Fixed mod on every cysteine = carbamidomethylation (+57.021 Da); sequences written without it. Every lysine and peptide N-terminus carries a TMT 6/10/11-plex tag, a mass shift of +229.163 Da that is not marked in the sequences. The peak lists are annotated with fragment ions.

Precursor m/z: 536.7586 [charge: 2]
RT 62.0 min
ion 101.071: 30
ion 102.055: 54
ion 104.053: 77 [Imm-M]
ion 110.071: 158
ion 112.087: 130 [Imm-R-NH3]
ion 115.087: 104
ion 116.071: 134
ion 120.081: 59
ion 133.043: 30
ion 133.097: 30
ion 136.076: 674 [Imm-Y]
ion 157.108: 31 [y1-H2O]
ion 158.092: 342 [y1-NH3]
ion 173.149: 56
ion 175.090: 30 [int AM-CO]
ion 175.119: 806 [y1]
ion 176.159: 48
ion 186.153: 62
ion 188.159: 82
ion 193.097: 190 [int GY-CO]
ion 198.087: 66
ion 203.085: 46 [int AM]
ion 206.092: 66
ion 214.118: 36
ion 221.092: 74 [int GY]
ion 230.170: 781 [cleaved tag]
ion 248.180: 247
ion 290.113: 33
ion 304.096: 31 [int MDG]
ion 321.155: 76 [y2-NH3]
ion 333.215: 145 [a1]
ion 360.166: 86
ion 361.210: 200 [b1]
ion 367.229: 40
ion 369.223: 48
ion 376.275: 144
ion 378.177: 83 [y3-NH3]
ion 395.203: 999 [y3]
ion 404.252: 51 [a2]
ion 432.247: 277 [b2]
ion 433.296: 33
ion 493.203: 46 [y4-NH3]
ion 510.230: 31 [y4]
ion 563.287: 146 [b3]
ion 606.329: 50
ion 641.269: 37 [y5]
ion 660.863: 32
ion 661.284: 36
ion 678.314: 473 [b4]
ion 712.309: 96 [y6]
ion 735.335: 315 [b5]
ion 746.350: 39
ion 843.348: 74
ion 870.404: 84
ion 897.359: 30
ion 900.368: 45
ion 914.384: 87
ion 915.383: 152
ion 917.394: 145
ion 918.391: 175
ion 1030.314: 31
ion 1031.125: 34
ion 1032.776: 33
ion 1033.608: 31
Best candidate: MAMDGYR (99%)
Modifications: only the fixed ones | Molecular formula: C42[13C]4H74N11[15N]O13S2 | Error: -1.7 ppm | Share of listed intensity explained: 69% | Source protein: General transcription factor IIIC, polypeptide 3 (Gtf3c3, Q3TMP1) | Location: 265-271 | Organism: Mus musculus | Measured neutral mass: 1071.503 Da

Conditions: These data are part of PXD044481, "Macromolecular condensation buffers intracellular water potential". Sample source (organism): Mus musculus. Lysis in urea, Lys-C/trypsin digestion, TMT10plex labelling, pooled, basic pH reverse-phase fractionation into 18 fractions, nanoLC-MS/MS on Q Exactive Plus, data-dependent acquisition. Sample details: material: primary lung fibroblasts; tmt channels: control, hypoosmotic, hyperosmotic, low temperature, high temperature (duplicates) mixed in one run. Digestion was done with trypsin. The data were collected using HCD fragmentation.